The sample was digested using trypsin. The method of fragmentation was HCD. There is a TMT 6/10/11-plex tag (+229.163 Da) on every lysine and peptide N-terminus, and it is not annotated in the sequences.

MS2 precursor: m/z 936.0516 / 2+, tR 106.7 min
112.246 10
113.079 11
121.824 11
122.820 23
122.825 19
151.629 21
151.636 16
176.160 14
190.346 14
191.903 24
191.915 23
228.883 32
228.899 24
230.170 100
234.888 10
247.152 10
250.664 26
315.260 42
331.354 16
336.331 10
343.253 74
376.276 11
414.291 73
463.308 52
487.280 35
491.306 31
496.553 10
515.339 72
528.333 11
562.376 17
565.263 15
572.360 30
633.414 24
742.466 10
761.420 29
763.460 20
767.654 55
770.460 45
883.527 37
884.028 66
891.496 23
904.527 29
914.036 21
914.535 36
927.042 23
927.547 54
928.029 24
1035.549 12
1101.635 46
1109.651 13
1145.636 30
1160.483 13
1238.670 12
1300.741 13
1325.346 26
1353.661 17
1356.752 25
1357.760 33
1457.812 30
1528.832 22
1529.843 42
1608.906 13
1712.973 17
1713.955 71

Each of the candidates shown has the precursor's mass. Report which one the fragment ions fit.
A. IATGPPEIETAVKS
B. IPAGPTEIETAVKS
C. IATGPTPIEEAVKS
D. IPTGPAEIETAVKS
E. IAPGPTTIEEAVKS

C fits best.

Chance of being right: 0.99
Assignments:
* 230.170 = whole tag
* 315.260 = a1
* 343.253 = b1
* 414.291 = b2
* 463.308 = y2
* 515.339 = b3
* 562.376 = y3
* 572.360 = b4
* 633.414 = y4
* 742.466 = a6
* 770.460 = b6
* 883.527 = b13++
* 884.028 = b13++ 13C
* 891.496 = y6
* 927.042 = precursor-H2O++
* 1101.635 = y8
* 1109.651 = b9
* 1238.670 = b10
* 1356.752 = y11
* 1357.760 = y11 13C
* 1457.812 = y12
* 1528.832 = y13